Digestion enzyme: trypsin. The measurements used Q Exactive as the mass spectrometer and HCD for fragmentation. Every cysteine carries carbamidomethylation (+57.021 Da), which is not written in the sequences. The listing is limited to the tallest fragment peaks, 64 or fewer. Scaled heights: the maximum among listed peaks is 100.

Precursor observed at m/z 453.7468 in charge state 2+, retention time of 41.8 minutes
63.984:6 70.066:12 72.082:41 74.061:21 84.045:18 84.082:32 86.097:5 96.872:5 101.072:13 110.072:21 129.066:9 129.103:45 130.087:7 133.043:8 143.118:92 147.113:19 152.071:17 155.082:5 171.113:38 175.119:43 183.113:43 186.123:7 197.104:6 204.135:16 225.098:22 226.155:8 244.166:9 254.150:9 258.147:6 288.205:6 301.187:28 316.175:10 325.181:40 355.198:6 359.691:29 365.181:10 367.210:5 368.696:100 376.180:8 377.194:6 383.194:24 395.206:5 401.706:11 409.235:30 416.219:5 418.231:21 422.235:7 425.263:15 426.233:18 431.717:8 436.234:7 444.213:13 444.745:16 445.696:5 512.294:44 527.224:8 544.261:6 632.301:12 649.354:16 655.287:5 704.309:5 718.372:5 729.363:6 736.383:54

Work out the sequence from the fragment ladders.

The 2+ precursor at m/z 453.7468 corresponds to a neutral mass of 905.479 Da.

y ladder, starting at 19.018 for water plus a proton, read from the C-terminus:
y1 175.119: +156.101 = R
y2 288.205: +113.086 = L/I
y3 425.263: +137.058 = H
y4 512.294: +87.031 = S
y5 649.354: +137.060 = H
y6 736.383: +87.029 = S
Whole peptide (MH+) minus the last y ion: 170.10 = possibly A + V, or G + L/I (order not shown)

b-ion series, N-terminus onward, starting at 1.007 (a proton):
b2 171.113: +170.106 = possibly A + V, or G + L/I (order not shown)
b3 258.147: +87.034 = S
b4 395.206: +137.059 = H

Sequence with mass gaps: <170.106>SHSHLR. Each L may be isoleucine.

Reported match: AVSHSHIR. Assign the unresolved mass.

- AV: calculated 170.106, observed 170.106
Total: 905.483 Da calculated, 905.479 Da from the precursor.

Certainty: 90%
Fragment matches:
  368.696 y6^2
  143.118 a2
  736.383 y6
  512.294 y4
  175.119 y1
  72.082 imm. V
  325.181 y5^2
  171.113 b2
  359.691 y6-H2O^2
  225.098 SH internal
  418.231 y7^2
  110.072 imm. H
  444.745 precursor-H2O^2
  649.354 y5
  425.263 y3
  316.175 y5-H2O^2
  288.205 y2
  377.194 b4-H2O
  197.104 SH-CO internal
  258.147 b3
  86.097 imm. L/I
  718.372 y6-H2O
  395.206 b4
  367.210 a4